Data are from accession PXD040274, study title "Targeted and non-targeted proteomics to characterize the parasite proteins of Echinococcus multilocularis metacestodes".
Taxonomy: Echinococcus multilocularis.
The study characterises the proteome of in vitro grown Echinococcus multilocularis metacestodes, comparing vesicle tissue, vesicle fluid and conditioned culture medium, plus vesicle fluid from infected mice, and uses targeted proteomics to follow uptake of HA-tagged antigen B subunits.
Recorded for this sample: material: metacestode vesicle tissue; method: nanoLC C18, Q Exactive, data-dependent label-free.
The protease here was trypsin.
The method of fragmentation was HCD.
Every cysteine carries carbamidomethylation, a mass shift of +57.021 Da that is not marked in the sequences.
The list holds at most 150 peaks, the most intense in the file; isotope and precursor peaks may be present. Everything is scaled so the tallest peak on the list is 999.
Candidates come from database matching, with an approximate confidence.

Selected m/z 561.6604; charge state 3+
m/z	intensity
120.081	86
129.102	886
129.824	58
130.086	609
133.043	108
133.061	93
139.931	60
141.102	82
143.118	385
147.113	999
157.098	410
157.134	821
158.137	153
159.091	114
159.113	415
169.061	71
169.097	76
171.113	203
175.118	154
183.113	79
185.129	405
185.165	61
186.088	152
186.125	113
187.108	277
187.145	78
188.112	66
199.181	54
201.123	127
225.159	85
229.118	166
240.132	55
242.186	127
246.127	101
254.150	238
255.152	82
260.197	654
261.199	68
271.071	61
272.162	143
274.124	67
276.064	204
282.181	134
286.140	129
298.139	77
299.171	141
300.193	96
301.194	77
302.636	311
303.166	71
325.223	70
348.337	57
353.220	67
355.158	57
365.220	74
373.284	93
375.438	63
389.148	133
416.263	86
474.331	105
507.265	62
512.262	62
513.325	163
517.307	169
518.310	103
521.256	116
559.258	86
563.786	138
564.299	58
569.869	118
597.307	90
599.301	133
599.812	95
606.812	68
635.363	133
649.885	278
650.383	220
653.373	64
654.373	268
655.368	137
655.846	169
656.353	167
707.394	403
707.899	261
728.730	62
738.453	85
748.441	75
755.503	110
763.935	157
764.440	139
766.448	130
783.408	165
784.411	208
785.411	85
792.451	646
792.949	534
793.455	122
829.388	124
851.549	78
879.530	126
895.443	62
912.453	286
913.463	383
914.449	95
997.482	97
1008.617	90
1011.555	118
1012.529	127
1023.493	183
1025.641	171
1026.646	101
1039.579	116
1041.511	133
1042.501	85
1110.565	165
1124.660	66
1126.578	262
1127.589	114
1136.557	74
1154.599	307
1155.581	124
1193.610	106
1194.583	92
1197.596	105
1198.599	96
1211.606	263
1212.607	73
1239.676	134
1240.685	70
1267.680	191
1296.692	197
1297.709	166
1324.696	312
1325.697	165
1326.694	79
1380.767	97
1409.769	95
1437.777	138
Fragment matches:
  147.113 y1
  129.102 a2
  260.197 y2
  792.451 y15²⁺
  130.086 y1-NH3
  792.949 y15²⁺ iso1
  157.098 b2
  707.394 y13²⁺
  649.885 y12²⁺
  707.899 y13²⁺ iso1
  650.383 y12²⁺ iso1
  1025.641 y10
  655.846 b13²⁺
  656.353 b13²⁺ iso1
  513.325 y10²⁺
  763.935 y14²⁺
  764.440 y14²⁺ iso1
  282.181 internal PAL
  389.148 internal LDC
  286.140 internal GLD
  242.186 a3
  793.455 y15²⁺ iso2
  569.869 y11²⁺
  755.503 y7
  133.043 Imm-C(cam)
  474.331 y4
  1026.646 y10 iso1
  373.284 y3
  1008.617 y10-NH3
  187.145 y3²⁺
  261.199 y2 iso1
Putative peptide: VGLDCLGGRPALTIIK
Assignment confidence: 0.99
Mods: only the fixed ones
Molecular formula: C74H131N21O21S
Precursor mass error: +2.6 ppm
Intensity explained: 36%
Backbone bonds with an ion: 11 of 15
Protein: Enoyl-[acyl-carrier-protein] reductase, mitochondrial (EmuJ_000727100, A0A068Y8Y4)
Species: Echinococcus multilocularis
Measured neutral mass: 1681.959 Da
Residues the ladder does not order: G7-R9, P10-L12
Likely also present: ALSVLANVEEHTGLAR [z=3] - y1 175.118, b2 185.129, b3 272.162, y4 416.263, y5 517.307, y6 654.373, y7 783.408, y8 912.453